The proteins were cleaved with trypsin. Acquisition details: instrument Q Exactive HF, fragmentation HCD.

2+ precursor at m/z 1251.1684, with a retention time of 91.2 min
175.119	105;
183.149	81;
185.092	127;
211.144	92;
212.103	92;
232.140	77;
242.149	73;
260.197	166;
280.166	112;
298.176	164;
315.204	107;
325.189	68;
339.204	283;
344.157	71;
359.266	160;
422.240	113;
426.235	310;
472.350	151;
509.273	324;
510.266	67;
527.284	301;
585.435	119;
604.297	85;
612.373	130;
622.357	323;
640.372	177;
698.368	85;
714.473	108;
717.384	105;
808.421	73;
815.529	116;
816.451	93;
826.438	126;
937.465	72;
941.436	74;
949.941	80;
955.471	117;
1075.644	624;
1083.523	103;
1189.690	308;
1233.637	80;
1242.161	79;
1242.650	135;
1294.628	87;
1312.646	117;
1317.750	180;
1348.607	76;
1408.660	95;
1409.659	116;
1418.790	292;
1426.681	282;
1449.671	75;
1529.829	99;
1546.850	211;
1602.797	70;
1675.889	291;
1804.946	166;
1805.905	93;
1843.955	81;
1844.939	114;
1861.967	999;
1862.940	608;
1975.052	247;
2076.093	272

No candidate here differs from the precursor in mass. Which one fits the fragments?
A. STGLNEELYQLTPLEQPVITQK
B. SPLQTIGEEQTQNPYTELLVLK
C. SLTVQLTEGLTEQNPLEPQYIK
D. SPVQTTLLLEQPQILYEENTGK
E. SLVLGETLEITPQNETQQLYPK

Chosen: B (SPLQTIGEEQTQNPYTELLVLK).

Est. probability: 99%
Peaks accounted for: 260.197 [y2+], 359.266 [y3+], 472.350 [y4+], 585.435 [y5+], 714.473 [y6+], 815.529 [y7+], 1075.644 [y9+], 1189.690 [y10+], 1317.750 [y11+], 1418.790 [y12+], 1546.850 [y13+], 1675.889 [y14+], 1804.946 [y15+], 1861.967 [y16+], 1975.052 [y17+], 2076.093 [y18+], 185.092 [b2+], 298.176 [b3+], 426.235 [b4+], 527.284 [b5+], 640.372 [b6+], 826.438 [b8+], 955.471 [b9+], 1083.523 [b10+], 1312.646 [b12+], 1426.681 [b13+], 1529.829 [y13-NH3+], 1843.955 [y16-H2O+], 1844.939 [y16-NH3+], 280.166 [b3-H2O+], 509.273 [b5-H2O+], 510.266 [b5-NH3+], 622.357 [b6-H2O+], 808.421 [b8-H2O+], 937.465 [b9-H2O+], 1294.628 [b12-H2O+], 1408.660 [b13-H2O+], 1409.659 [b13-NH3+], 612.373 [a6+], 1242.161 [precursor-H2O++], 1242.650 [precursor-NH3++], 183.149 [internal-PL-CO], 211.144 [internal-PL], 212.103 [internal-NP], 242.149 [internal-LQ], 339.204 [internal-PLQ], 344.157 [internal-TQN], 604.297 [internal-PYTEL], 717.384 [internal-PYTELL]